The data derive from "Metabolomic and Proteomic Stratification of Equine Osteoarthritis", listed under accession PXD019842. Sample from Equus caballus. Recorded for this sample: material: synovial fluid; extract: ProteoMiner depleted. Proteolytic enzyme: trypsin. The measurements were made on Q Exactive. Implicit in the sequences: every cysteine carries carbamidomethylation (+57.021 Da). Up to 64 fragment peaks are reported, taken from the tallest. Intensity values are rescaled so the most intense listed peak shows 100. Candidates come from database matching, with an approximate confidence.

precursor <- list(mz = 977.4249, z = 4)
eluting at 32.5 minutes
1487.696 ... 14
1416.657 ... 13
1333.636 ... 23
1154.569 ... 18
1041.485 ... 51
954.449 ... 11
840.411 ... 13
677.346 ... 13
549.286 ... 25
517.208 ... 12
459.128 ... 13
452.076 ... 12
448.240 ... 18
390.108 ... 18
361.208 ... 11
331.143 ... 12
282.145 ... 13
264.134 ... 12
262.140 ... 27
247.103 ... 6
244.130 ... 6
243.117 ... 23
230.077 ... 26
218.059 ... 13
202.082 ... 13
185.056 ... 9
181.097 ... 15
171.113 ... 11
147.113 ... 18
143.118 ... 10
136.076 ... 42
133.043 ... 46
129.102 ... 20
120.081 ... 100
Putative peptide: DNCCILDERFGSYCPTTCGIADFLSNYQTSVDK
Match confidence: highly likely
Also possible: none found
Chemical formula: C164H248N44O59S4 | Monoisotopic mass: 3905.6641 Da | Precursor error: +1.6 ppm | Cleavages seen: 14 of 32 | From protein: Fibrinogen gamma chain (FGG, F6W2Y1) | Protein positions: 32-64 | Organism: Equus caballus | Precursor neutral mass: 3905.670 Da
Ion assignments: 120.081 (immonium F); 129.102 (y(1)-H2O); 133.043 (immonium C(cam)); 136.076 (immonium Y); 143.118 (int GI-CO); 147.113 (y(1)); 171.113 (int GI); 202.082 (a(2)); 218.059 (int CG); 230.077 (b(2)); 244.130 (y(2)-H2O); 262.140 (y(2)); 331.143 (int CGI); 361.208 (y(3)); 390.108 (b(3)); 448.240 (y(4)); 517.208 (int PTTCG); 549.286 (y(5)); 677.346 (y(6)); 840.411 (y(7)); 954.449 (y(8)); 1041.485 (y(9)); 1154.569 (y(10)); 1416.657 (y(12)); 1487.696 (y(13))